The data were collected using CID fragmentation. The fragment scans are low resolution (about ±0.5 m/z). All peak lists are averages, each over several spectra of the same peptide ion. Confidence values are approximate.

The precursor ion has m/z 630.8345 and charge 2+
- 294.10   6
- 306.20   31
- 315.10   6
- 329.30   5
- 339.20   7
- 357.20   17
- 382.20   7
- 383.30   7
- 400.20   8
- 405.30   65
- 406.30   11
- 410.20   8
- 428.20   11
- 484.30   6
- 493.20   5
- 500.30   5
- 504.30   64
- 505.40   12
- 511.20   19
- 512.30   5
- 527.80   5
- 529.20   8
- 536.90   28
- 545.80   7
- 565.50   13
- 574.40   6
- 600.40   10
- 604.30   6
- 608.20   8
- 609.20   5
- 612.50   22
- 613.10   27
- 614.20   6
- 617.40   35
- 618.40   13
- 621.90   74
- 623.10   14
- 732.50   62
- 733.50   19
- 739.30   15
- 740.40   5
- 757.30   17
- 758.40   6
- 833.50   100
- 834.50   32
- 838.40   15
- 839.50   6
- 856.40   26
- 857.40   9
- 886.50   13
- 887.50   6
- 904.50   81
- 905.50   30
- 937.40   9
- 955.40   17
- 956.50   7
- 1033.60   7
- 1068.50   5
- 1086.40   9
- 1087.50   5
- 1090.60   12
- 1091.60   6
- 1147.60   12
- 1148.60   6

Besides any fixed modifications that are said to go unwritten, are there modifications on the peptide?
No reportable modification.

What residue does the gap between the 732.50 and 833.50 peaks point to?
They sit 101.00 apart, and that matches threonine (T) (residue mass 101.05).

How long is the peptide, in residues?
Length: 12 residues.

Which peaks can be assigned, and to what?
306.20 y2, 405.30 y3, 504.30 y4, 617.40 y5, 732.50 y6, 833.50 y7, 904.50 y8, 1033.60 y9, 1090.60 y10, 545.80 y10^2, 1147.60 y11, 574.40 y11^2, 357.20 b4, 428.20 b5, 529.20 b6, 757.30 b8, 856.40 b9, 955.40 b10, 600.40 y5-17, 886.50 y8-18, 536.90 y10-18^2, 565.50 y11-18^2, 339.20 b4-18, 410.20 b5-18, 511.20 b6-18, 739.30 b8-18, 838.40 b9-18, 1068.50 b11-18, 329.30 a4, 400.20 a5, 621.90 precursor-18^2, 406.30 y3 isotope, 505.40 y4 isotope, 618.40 y5 isotope, 733.50 y6 isotope, 758.40 b8 isotope, 834.50 y7 isotope, 839.50 b9-18 isotope, 857.40 b9 isotope, 905.50 y8 isotope, 956.50 b10 isotope, 1091.60 y10 isotope, 1148.60 y11 isotope

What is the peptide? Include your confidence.
LGGEATDIVVMR
Confidence in the match: confident
Competing matches: -

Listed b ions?
b4, b5, b6, b8, b9 and b10.